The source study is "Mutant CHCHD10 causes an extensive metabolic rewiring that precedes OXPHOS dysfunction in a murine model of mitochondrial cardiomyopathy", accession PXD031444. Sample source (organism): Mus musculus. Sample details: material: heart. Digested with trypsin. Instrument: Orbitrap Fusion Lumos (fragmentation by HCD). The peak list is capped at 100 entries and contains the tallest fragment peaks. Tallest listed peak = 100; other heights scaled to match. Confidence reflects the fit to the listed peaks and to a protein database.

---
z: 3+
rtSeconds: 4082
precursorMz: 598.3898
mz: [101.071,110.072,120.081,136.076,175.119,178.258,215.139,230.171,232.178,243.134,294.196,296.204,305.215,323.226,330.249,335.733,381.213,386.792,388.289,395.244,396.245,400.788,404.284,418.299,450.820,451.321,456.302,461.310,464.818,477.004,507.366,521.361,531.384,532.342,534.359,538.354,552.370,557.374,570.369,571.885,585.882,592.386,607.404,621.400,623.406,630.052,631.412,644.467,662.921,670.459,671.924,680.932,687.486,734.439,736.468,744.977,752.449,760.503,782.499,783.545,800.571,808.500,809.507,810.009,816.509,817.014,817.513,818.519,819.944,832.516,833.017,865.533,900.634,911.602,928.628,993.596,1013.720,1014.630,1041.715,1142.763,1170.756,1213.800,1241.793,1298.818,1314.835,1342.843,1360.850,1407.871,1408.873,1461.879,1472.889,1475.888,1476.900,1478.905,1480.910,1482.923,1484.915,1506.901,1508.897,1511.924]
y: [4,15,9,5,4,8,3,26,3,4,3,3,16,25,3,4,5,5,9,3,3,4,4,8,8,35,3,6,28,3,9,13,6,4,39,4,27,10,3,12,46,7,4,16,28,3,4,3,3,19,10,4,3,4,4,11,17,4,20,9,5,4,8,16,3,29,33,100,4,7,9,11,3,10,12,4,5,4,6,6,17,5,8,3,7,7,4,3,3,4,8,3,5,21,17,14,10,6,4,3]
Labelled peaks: 451.321 (y_1), 552.370 (y_2), 623.406 (y_3), 752.449 (y_4), 865.533 (y_5), 993.596 (y_6), 687.486 (b_3), 800.571 (b_4), 400.788 (b_4^2), 928.628 (b_5), 464.818 (b_5^2), 1041.715 (b_6), 521.361 (b_6^2), 1170.756 (b_7), 585.882 (b_7^2), 1241.793 (b_8), 621.400 (b_8^2), 1342.843 (b_9), 671.924 (b_9^2), 534.359 (y_2-H2O), 734.439 (y_4-H2O), 1314.835 (y_9-H2O), 557.374 (b_2-NH3), 670.459 (b_3-NH3), 335.733 (b_3-NH3^2), 783.545 (b_4-NH3), 911.602 (b_5-NH3), 456.302 (b_5-NH3^2), 662.921 (b_9-H2O^2), 900.634 (a_5), 1013.720 (a_6), 1142.763 (a_7), 1213.800 (a_8), 592.386 (prec-H2O^3), 215.139 (internal LE-CO), 243.134 (internal LE), 101.071 (immonium Q), 305.215 (intact tag)
Peptide candidates:
1) [+304.2071]-RLLLQLEATK[+304.2071]: 0.99
Formula: C69[13C]14H147N17[15N]4O21
Theoretical neutral mass: 1792.1431 Da
Share of listed intensity explained: 44%
Backbone bonds with an ion: 7 of 9
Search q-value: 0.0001
Protein: Dynactin subunit 2 (Dctn2, Q99KJ8)
Location: 176-185
Protein's organism: Mus musculus
Precursor neutral mass: 1792.148 Da